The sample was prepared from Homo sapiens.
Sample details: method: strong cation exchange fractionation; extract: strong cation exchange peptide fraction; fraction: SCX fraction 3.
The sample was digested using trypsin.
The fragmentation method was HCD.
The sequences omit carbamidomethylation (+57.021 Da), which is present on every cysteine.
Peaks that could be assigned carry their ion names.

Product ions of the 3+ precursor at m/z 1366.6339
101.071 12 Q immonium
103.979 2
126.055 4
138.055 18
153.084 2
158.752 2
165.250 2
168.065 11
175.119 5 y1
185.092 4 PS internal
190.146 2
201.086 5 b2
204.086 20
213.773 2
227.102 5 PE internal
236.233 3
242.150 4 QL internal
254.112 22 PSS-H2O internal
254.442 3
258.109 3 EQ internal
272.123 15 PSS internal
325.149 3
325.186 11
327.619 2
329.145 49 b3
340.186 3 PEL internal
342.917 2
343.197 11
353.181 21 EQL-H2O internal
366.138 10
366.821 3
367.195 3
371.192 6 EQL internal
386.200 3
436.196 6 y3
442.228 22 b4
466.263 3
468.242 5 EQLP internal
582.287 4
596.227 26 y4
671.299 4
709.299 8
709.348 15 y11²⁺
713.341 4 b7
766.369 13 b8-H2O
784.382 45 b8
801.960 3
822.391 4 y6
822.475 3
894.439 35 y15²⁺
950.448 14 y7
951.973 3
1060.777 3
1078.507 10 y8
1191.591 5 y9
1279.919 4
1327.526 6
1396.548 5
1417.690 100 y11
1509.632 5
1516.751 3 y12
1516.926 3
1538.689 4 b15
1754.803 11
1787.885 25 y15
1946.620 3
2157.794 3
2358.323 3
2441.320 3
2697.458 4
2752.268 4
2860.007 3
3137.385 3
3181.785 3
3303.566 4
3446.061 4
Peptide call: AEQLPSSAPQGSQQEQGEEESLPSSVPELQQLLCCTR
Assignment confidence: probable
Calculated mass: 4096.8954 Da
Precursor error: -3.8 ppm
Intensity explained: 69%
Protein match: Rab GTPase-binding effector protein 2 (RABEP2, Q9H5N1)
Protein positions: 389-425
Protein's organism: Homo sapiens
Stretches of unproven order: A1-E2, P5-S7, P9-E15, Q16-L22, P23-S25, P27-E28, C35-T36